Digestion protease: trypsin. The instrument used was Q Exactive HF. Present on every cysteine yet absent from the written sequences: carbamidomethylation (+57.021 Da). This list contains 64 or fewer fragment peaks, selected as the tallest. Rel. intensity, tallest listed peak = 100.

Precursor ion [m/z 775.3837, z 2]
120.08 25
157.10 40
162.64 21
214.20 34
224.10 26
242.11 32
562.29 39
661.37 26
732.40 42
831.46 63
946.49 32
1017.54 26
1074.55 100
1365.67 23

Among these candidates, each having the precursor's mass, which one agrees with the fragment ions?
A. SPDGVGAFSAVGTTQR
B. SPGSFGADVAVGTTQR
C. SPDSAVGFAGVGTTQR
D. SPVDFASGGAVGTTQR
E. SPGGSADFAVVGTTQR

B, that is, SPGSFGADVAVGTTQR. b and y ions that find a matching peak: 4 for A, 9 for B, 3 for C, 4 for D and 5 for E.

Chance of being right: 99%
Fragment assignments: 120.08 (Imm-F), 157.10 (a2), 224.10 (b3-H2O), 242.11 (b3), 562.29 (y5), 661.37 (y6), 732.40 (y7), 831.46 (y8), 946.49 (y9), 1017.54 (y10), 1074.55 (y11), 1365.67 (y14)